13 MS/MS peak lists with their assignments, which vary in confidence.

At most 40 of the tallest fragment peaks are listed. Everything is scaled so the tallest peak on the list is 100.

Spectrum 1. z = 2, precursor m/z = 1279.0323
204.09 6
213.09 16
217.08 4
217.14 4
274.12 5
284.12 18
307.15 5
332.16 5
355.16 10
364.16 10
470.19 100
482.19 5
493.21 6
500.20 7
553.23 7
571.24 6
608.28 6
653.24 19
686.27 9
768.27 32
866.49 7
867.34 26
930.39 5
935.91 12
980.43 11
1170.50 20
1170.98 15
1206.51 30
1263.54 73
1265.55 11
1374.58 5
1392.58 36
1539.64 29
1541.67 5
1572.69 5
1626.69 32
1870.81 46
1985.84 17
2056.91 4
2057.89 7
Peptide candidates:
* SEPDAADPFSFEGPEIVDC[Carbamidomethyl]EGC[Carbamidomethyl]K selected as M+1 [secure, 99%]
Modifications: carbamidomethylation on C19 and carbamidomethylation on C22
Fragment assignments: 470.19: int PDAAD; 1263.54: y11; 1870.81: y16; 1392.58: y12; 1626.69: y14; 768.27: y6; 1206.51: y10; 1539.64: y13; 867.34: y7; 1170.50: y21^2; 653.24: y5; 284.12: int PDA; 1985.84: y17; 213.09: int PD; 935.91: y16^2; 980.43: y8; 364.16: y3; 355.16: int PDAA; 686.27: b7; 500.20: b5; 553.23: b6-18; 493.21: y4; 571.24: b6; 930.39: b9; 307.15: y2; 332.16: int PFS; 482.19: b5-18; 1374.58: y12-18; 217.08: b2

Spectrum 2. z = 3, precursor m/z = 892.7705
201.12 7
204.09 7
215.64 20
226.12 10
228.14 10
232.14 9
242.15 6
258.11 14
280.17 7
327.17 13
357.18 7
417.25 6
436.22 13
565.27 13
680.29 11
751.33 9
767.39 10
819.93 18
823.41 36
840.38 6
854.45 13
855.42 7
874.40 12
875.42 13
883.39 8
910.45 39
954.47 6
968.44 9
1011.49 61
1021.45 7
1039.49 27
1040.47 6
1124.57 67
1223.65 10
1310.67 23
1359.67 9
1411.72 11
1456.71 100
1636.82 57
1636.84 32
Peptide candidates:
* EPVQEDAAQAPQTSVLTSGPHDLER selected as M+1 [probable, 90%]
Modifications: none
Fragment assignments: 1124.57: y10; 1011.49: y9; 1636.82: y15; 910.45: y8; 823.41: y7; 1039.49: b10; 1310.67: y12; 258.11: int QE; 436.22: b4-18; 565.27: b5-18; 327.17: int PQT; 854.45: y16^2; 680.29: b6-18; 1411.72: y13; 228.14: int VQ; 226.12: int PQ; 1223.65: y11; 751.33: b7-18; 968.44: b9; 1021.45: b10-18; 357.18: int VQE; 840.38: b8; 417.25: y3

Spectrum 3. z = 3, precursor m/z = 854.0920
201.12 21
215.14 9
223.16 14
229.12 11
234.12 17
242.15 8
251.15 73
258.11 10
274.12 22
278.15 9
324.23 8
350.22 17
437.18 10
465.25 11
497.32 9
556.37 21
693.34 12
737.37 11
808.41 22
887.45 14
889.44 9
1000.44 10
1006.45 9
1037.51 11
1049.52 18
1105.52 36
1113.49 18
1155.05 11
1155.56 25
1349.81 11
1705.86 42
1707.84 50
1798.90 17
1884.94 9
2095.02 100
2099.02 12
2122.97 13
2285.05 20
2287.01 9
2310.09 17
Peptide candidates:
* LHVDPDNFRLLADC[Carbamidomethyl]ITVC[Carbamidomethyl]AAMK selected as M+1 [uncertain, 60%]
Fragment assignments: 2095.02: y18; 251.15: b2; 1105.52: y19^2; 1155.56: y20^2 M+1; 274.12: int AAM; 350.22: b3; 223.16: a2; 1155.05: y20^2; 465.25: b4; 278.15: y2

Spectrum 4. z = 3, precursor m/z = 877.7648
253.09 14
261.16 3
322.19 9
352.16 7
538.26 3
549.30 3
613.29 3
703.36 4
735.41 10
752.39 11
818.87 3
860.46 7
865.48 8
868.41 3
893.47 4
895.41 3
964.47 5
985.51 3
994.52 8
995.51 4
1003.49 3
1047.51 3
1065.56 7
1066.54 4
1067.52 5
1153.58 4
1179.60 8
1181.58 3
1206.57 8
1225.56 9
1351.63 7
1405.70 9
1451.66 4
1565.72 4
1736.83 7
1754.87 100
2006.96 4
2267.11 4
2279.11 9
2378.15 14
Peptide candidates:
* DHVIDRIDTC[Carbamidomethyl]PENAEITLTDFR selected as M+1 [probable, 90%]
Modifications: carbamidomethylation on C10
Fragment assignments: 2378.15: y20; 253.09: b2; 752.39: y6; 2279.11: y19; 322.19: y2; 1225.56: b10; 1405.70: y12; 1179.60: y10; 994.52: y8; 865.48: y7; 1065.56: y9; 352.16: b3; 1451.66: b12; 1565.72: b13; 703.36: y12^2; 613.29: b10^2; 818.87: b14^2; 538.26: y4; 1047.51: b9-18

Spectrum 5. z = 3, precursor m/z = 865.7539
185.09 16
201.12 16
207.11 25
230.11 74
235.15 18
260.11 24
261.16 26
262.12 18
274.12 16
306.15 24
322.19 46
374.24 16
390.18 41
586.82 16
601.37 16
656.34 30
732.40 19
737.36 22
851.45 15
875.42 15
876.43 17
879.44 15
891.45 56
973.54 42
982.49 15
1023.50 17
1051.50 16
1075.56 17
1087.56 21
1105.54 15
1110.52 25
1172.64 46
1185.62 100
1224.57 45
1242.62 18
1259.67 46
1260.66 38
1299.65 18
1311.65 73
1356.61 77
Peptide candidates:
* VFNQLAGDDM[Oxidation]EVSPTELMNILNK selected as M+1 [favoured, 80%]
* VFN[Deamidated]QLAGDDM[Oxidation]EVSPTELMNILNK [outside chance, 5%]
Fragment assignments for the leading candidate: 1172.64: y10; 1259.67: y11; 390.18: int FNQ; 656.34: b6-17; 261.16: y2; 732.40: y6; 1242.62: y11-17; 601.37: y5; 586.82: y10^2; 374.24: y3; 875.42: y15^2

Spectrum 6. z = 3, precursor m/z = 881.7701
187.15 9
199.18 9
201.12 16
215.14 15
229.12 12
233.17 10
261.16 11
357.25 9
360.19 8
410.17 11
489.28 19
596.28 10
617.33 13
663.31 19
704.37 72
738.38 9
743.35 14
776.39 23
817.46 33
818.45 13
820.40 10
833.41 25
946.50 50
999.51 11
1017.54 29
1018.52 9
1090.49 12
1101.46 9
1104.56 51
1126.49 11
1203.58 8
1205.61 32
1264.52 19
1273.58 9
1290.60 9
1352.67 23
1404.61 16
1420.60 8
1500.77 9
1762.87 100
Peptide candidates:
* VYREDIGPC[Carbamidomethyl]LSFTSAELSQSVQR selected as M+1 [secure, 99%]
Modifications: carbamidomethylation on C9
Fragment assignments: 704.37: y6; 1104.56: y10; 946.50: y8; 817.46: y7; 1205.61: y11; 1017.54: y9; 833.41: b7; 776.39: b6; 1352.67: y12; 663.31: b5; 489.28: y4; 201.12: int LS; 617.33: y5; 229.12: int DI; 1090.49: b9; 999.51: y9-18; 1273.58: b11-17; 1290.60: b11; 1203.58: b10

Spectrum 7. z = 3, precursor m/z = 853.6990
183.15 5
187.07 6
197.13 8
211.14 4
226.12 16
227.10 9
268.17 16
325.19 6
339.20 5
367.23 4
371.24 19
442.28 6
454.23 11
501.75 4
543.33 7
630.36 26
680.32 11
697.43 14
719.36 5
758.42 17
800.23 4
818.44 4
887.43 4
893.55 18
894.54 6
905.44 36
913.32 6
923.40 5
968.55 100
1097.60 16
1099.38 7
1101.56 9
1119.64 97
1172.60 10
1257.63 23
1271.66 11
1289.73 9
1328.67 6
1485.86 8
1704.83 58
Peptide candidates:
* C[Carbamidomethyl]SC[Carbamidomethyl]YGN[Deamidated]GIGEMAC[Carbamidomethyl]EPLQSTAPVR selected as M+1 [probable, 90%]
Modifications: carbamidomethylation on C1, carbamidomethylation on C3, deamidation on N6 and carbamidomethylation on C13
Fragment assignments: 968.55: y9; 630.36: y6; 1257.63: y11; 371.24: y3; 758.42: y7; 1097.60: y10; 268.17: int APV; 1099.38: b10; 543.33: y5; 1328.67: y12; 442.28: y4; 913.32: b8; 339.20: int PLQ; 800.23: b7

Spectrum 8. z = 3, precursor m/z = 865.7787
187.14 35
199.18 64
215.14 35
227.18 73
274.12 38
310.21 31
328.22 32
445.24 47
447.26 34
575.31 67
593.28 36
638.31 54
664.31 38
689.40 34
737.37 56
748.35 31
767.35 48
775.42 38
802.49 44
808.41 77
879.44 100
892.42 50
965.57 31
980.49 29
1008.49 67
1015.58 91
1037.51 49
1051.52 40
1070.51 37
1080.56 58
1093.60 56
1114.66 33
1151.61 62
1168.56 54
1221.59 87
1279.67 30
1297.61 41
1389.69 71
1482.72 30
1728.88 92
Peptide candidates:
* QDGGNYILQLNNIAGSQTVQFSVK selected as M+1 [uncertain, 50%]
Fragment assignments: 1151.61: y11; 1080.56: y10; 689.40: y6-18

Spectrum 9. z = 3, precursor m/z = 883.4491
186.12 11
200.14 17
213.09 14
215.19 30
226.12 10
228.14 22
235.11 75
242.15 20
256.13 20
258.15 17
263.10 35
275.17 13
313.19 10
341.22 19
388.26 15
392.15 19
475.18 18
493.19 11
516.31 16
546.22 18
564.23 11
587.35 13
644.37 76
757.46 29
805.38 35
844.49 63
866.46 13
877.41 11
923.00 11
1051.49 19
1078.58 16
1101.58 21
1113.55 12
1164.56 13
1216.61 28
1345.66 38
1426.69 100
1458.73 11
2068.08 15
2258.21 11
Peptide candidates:
* DFETAQLLSK[Carbamidomethyl]IEDEQSLGAQLQK [favoured, 70%]
Fragment assignments: 644.37: y6; 235.11: a2; 844.49: y8; 1345.66: y12; 263.10: b2; 805.38: b7; 757.46: y7; 1216.61: y11; 1101.58: y10; 242.15: int QL; 392.15: b3; 546.22: b5-18; 475.18: b4-18; 258.15: y2-17; 516.31: y4; 1078.58: y19^2; 388.26: y3; 2068.08: y18-17; 275.17: y2; 587.35: y5; 564.23: b5; 1458.73: y13; 493.19: b4; 313.19: int AQL

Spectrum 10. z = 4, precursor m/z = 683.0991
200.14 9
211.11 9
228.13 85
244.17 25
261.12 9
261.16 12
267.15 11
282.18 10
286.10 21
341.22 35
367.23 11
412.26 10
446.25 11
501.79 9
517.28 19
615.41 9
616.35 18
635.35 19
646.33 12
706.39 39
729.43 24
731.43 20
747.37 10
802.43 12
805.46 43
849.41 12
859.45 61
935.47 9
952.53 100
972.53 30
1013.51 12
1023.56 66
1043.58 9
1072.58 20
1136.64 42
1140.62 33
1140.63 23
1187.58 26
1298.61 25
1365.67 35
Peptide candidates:
* SSPFFNHLSAVSESVPALGWVAMAPK [probable, 90%]
Modifications: none
Fragment assignments: 859.45: y8; 1140.62: y11; 972.53: y9; 1187.58: b11; 244.17: y2; 517.28: y5; 616.35: y6; 802.43: y7; 446.25: y4; 282.18: int PAL; 1043.58: y10

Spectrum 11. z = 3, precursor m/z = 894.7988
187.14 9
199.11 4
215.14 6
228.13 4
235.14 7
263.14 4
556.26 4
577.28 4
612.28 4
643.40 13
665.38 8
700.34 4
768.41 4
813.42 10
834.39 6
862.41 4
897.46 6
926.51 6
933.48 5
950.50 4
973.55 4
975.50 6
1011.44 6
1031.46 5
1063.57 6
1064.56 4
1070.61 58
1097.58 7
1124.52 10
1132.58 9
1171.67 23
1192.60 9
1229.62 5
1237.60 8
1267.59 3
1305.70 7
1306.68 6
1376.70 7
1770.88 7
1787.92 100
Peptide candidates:
* TLEANWHLLNLPFGAATDVTELQK selected as M+1 [uncertain, 50%]
* TLEANWHLLN[Deamidated]LPFGAATDVTELQK [outside chance, 10%]
Fragment assignments for the leading candidate: 1192.60: b10; 1132.58: y11; 187.14: a2; 1305.70: b11; 1376.70: y13; 215.14: b2; 834.39: b7-18; 933.48: y8

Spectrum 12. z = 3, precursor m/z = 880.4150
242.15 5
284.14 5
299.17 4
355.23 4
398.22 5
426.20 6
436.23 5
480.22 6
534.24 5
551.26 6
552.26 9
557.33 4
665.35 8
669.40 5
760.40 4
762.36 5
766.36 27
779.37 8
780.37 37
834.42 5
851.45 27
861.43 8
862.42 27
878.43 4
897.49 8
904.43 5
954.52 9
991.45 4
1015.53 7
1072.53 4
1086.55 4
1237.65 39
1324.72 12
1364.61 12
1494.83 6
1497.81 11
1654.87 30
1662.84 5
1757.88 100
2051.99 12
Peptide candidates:
* STDPWGSSSAPAAADPWGPMPATRPK selected as M+1 [uncertain, 60%]
Fragment assignments: 1237.65: y11; 2051.99: y21; 954.52: y9; 897.49: y8; 1662.84: y16; 669.40: y6

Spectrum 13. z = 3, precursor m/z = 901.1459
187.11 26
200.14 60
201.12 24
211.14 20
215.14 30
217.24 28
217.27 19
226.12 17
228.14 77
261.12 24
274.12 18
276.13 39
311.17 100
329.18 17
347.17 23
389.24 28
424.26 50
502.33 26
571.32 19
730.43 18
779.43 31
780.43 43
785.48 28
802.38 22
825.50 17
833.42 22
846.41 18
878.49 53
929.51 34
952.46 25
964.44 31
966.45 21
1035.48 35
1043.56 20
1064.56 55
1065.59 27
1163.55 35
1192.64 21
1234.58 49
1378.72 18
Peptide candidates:
* NLTLPYISGQSFSVQWVYNILEK selected as M+2 [probable, 90%]
Modifications: none
Fragment assignments: 311.17: b3-18; 228.14: b2; 200.14: a2; 1064.56: y8; 878.49: y7; 424.26: b4-18; 780.43: y6 M+1; 779.43: y6; 215.14: int LT; 389.24: y3; 187.11: int SV; 502.33: y4; 261.12: int PY; 201.12: int IS; 1192.64: y9; 211.14: int LP; 1378.72: y11; 329.18: b3

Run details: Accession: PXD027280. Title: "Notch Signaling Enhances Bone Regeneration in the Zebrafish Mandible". Source organism: Danio rerio. Proteolytic enzyme: trypsin. Instrument = Q Exactive HF. Processing: isotope clusters collapsed and converted to charge 1; other peaks left as measured.